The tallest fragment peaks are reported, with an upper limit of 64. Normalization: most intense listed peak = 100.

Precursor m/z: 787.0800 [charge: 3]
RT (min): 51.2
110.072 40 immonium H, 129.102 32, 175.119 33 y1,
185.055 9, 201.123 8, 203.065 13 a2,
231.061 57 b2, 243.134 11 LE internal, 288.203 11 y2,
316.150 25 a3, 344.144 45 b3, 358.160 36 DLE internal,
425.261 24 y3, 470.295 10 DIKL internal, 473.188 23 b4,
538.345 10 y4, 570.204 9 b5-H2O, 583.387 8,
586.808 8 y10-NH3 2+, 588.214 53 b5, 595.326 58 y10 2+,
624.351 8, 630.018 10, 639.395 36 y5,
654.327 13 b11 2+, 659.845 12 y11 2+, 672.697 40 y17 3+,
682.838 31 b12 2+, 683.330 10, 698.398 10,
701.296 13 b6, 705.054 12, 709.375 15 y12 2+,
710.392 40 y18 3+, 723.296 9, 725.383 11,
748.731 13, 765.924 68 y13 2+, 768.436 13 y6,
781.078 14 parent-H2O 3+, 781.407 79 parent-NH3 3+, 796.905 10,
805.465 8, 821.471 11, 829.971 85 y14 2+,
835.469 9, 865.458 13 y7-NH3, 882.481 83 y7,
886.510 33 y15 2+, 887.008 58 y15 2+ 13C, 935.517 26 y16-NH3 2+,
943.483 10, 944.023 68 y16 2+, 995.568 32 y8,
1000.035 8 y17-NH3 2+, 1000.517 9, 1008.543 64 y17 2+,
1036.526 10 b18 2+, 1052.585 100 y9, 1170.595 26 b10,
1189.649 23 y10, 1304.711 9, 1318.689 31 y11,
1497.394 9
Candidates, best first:
- DDLEDIKLVEHGLNETIHIR | 99%
Modifications: none
Formula: C102H167N29O35
Calculated monoisotopic mass: 2358.2179 Da
Error: +0.1 ppm
Share of listed intensity explained: 88%
Measured neutral mass: 2358.218 Da
Residues the ladder does not order: none

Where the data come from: The origin of the sample is Homo sapiens. Digestion enzyme: trypsin. Precursors were fragmented using HCD.